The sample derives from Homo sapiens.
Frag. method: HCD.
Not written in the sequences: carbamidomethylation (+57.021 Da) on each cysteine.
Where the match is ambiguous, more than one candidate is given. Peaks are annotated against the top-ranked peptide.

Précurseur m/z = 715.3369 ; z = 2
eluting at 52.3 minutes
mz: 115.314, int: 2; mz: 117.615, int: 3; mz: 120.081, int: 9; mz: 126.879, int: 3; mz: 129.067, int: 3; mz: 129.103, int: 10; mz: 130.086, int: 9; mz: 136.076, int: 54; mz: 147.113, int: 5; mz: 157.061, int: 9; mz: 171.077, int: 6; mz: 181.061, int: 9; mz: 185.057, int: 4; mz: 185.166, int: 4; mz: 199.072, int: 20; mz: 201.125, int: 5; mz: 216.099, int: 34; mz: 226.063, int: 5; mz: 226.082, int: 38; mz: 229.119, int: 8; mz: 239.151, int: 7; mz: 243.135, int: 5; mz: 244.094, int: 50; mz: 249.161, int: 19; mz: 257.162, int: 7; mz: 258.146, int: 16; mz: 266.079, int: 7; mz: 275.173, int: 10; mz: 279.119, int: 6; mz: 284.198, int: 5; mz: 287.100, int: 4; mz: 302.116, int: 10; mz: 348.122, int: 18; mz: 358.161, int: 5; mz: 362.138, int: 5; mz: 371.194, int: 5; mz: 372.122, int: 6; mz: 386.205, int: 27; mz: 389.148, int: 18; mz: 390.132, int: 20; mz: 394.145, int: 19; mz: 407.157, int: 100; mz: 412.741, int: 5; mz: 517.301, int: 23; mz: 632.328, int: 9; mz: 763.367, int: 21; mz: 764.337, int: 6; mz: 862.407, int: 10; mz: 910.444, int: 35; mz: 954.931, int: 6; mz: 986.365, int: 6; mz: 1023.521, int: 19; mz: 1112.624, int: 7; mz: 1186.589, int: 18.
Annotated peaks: y1 (147.113), y2 (275.173), y4 (517.301), y5 (632.328), y6 (763.367), y7 (910.444), y8 (1023.521), y9 (1186.589), b2 (244.094), b3 (407.157), y1-H2O (129.103), y1-NH3 (130.086), y2-H2O (257.162), y2-NH3 (258.146), y3-H2O (386.205), b2-H2O (226.082), b3-H2O (389.148), b3-NH3 (390.132), a2 (216.099), int DL-CO (201.125), int DL (229.119), int LE (243.135), int FM (279.119), int DLE (358.161), int LEQ (371.194), int FMD (394.145), imm(F) (120.081), imm(Y) (136.076)
Sequence: NEYIFMDLEQK
Match probability: 99%
Molecular formula: C64H96N14O21S | Precursor mass error: -0.2 ppm | Cleavages seen: 8 of 10 | Organism: Homo sapiens | Stretches of unproven order: N1-E2, L8-E9